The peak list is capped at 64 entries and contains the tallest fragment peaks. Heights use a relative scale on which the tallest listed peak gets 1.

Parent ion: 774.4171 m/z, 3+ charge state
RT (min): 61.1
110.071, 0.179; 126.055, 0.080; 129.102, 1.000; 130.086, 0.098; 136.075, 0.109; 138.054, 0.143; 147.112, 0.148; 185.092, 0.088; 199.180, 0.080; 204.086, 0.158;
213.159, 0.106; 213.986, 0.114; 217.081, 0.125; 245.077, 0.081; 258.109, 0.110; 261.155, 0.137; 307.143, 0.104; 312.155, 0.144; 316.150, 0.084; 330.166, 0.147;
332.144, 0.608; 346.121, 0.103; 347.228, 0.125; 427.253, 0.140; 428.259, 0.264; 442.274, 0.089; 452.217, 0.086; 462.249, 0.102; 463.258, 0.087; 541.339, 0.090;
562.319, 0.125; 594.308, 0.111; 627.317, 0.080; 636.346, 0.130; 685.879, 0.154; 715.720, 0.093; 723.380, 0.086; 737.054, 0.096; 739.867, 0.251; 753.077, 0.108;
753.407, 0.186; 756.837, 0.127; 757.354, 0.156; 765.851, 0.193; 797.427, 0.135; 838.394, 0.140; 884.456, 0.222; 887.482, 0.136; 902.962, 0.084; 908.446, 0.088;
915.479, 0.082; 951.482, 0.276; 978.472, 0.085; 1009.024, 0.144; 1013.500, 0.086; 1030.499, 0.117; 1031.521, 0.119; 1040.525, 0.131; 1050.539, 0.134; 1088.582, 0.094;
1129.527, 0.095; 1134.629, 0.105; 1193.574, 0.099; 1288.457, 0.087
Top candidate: IKADKDNHVLHVIDTGIGM[+15.9949]TK, probable
Monoisotopic mass: 2320.2209 Da
Mass error: +3.7 ppm
Matched intensity: 38%
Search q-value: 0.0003
Source protein: Histidine kinase/HSP90-like ATPase domain-containing protein (DPMN_005153, A0A9D4MS56)
Location: 136-156
Neutral mass: 2320.229 Da
Residues whose order the peaks leave open: I1-K2, A3-L10, D14-I17, G18-T20
Labelled peaks:
110.071, 0.179 (imm H); 126.055, 0.080 (?); 129.102, 1.000 (y1-H2O); 130.086, 0.098 (y1-NH3); 136.075, 0.109 (?); 138.054, 0.143 (?); 147.112, 0.148 (y1); 185.092, 0.088 (?); 199.180, 0.080 (?); 204.086, 0.158 (?);
213.159, 0.106 (?); 213.986, 0.114 (?); 217.081, 0.125 (?); 245.077, 0.081 (?); 258.109, 0.110 (?); 261.155, 0.137 (?); 307.143, 0.104 (?); 312.155, 0.144 (internal IDT-H2O); 316.150, 0.084 (?); 330.166, 0.147 (internal IDT);
332.144, 0.608 (?); 346.121, 0.103 (?); 347.228, 0.125 (?); 427.253, 0.140 (?); 428.259, 0.264 (?); 442.274, 0.089 (?); 452.217, 0.086 (y4); 462.249, 0.102 (?); 463.258, 0.087 (?); 541.339, 0.090 (?);
562.319, 0.125 (?); 594.308, 0.111 (y11²⁺); 627.317, 0.080 (?); 636.346, 0.130 (b11²⁺); 685.879, 0.154 (b12²⁺); 715.720, 0.093 (?); 723.380, 0.086 (?); 737.054, 0.096 (?); 739.867, 0.251 (?); 753.077, 0.108 (precursor-CH4SO³⁺);
753.407, 0.186 (precursor-CH4SO³⁺ isotope); 756.837, 0.127 (?); 757.354, 0.156 (?); 765.851, 0.193 (?); 797.427, 0.135 (?); 838.394, 0.140 (y8); 884.456, 0.222 (?); 887.482, 0.136 (y9-CH4SO); 902.962, 0.084 (?); 908.446, 0.088 (?);
915.479, 0.082 (?); 951.482, 0.276 (y9); 978.472, 0.085 (?); 1009.024, 0.144 (?); 1013.500, 0.086 (?); 1030.499, 0.117 (?); 1031.521, 0.119 (y19-H2O²⁺); 1040.525, 0.131 (y19²⁺); 1050.539, 0.134 (y10); 1088.582, 0.094 (?);
1129.527, 0.095 (?); 1134.629, 0.105 (b10); 1193.574, 0.099 (?); 1288.457, 0.087 (?)

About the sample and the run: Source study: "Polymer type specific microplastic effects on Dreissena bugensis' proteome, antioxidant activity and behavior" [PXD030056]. Derived from Dreissena rostriformis bugensis. Proteolysis: trypsin. Instrument: Q Exactive HF-X.